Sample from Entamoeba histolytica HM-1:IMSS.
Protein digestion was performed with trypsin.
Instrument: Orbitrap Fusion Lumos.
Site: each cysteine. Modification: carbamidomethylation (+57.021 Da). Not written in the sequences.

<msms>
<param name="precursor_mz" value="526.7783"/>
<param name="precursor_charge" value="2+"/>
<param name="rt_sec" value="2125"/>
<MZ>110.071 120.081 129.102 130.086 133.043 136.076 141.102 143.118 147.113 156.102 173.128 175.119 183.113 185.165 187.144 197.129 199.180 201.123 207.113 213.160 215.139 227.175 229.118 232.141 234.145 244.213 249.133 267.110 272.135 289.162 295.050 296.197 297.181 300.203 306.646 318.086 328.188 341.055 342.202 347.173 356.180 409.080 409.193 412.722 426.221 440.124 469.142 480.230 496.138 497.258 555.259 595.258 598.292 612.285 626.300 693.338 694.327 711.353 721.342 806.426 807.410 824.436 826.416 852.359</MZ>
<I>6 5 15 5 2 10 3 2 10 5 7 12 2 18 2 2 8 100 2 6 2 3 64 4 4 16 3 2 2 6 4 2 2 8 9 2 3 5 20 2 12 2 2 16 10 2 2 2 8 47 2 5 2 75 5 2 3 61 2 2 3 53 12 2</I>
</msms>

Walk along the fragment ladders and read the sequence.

Precursor m/z 526.7783 at 2+ works out to 1051.542 Da neutral mass.

For the y series, read from the C-terminus and start from water plus a proton (19.018):
y1 175.119: +156.101 = R
y2 289.162: +114.043 = N
y3 426.221: +137.059 = H
y4 497.258: +71.037 = A
y5 612.285: +115.027 = D
y6 711.353: +99.068 = V
y7 824.436: +113.083 = L/I
Interval from the last y ion to the full peptide (MH+): 228.11 = a gap that fits D + L/I, or E + V (order open)

b fragments, read from the N-terminus, starting with one proton (1.007):
b2 229.118: +228.111 = a gap that fits D + L/I, or E + V, or M + P (order open)
b3 342.202: +113.084 = L/I

Putting the steps together: (228.111 Da)LVDAHNR. This is not a full sequence. Mass does not tell L from I, so L stands for either.

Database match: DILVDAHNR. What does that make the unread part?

The gap of 228.111 is DI, calculated 228.111.
Whole peptide: calculated 1051.541 Da, measured 1051.542.

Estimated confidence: 99%
Annotated peaks:
110.071 immonium H
175.119 y1
185.165 internal LV-CO
199.180 internal IL-CO
201.123 a2
213.160 internal LV
227.175 internal IL
229.118 b2
249.133 y4++
272.135 y2-NH3
289.162 y2
306.646 y5++
328.188 internal LVD
342.202 b3
347.173 y6-H2O++
356.180 y6++
409.193 y3-NH3
412.722 y7++
426.221 y3
480.230 y4-NH3
497.258 y4
595.258 y5-NH3
612.285 y5
693.338 y6-H2O
694.327 y6-NH3
711.353 y6
806.426 y7-H2O
807.410 y7-NH3
824.436 y7